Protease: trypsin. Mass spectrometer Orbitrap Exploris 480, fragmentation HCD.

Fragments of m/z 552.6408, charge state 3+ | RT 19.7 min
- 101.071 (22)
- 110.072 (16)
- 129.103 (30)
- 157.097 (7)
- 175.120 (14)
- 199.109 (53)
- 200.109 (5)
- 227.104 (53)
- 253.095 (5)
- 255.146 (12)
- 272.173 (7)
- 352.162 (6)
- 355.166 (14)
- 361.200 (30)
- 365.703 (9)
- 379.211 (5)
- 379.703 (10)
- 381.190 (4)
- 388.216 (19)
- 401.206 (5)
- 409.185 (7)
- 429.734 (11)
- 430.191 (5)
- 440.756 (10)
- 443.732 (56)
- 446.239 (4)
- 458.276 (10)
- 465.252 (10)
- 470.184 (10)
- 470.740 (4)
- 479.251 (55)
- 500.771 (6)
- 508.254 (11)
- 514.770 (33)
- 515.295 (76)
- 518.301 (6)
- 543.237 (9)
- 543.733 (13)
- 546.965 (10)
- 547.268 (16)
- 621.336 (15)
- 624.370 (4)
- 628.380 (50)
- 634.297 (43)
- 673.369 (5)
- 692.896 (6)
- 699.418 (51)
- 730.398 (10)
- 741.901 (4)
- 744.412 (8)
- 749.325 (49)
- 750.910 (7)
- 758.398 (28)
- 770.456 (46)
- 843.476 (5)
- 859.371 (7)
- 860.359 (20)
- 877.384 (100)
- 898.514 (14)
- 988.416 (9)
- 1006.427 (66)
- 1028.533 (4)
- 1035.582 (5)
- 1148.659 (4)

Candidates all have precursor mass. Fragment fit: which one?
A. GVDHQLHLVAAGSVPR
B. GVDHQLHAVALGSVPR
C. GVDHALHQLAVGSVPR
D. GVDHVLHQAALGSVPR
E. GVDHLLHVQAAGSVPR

Which one? D, GVDHVLHQAALGSVPR. Count the b and y ions that match: 8 for A, 13 for B, 8 for C, 22 for D and 8 for E.

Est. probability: 99%
Fragment annotation: {"175.12": "y(1)", "272.17": "y(2)", "458.28": "y(4)", "515.30": "y(5)", "628.38": "y(6)", "699.42": "y(7)", "770.46": "y(8)", "898.51": "y(9)", "1035.58": "y(10)", "1148.66": "y(11)", "624.37": "y(12)²⁺", "692.90": "y(13)²⁺", "157.10": "b(2)", "409.19": "b(4)", "508.25": "b(5)", "621.34": "b(6)", "758.40": "b(7)", "379.70": "b(7)²⁺", "443.73": "b(8)²⁺", "479.25": "b(9)²⁺", "1028.53": "b(10)", "514.77": "b(10)²⁺", "255.15": "y(2)-NH3", "440.76": "y(9)-H2O²⁺", "741.90": "y(14)-NH3²⁺", "470.74": "b(9)-NH3²⁺", "129.10": "a(2)", "381.19": "a(4)", "730.40": "a(7)", "546.97": "precursor-NH3³⁺", "253.10": "int DH", "352.16": "int VDH", "379.21": "int LHQ", "101.07": "imm. Q", "110.07": "imm. H"}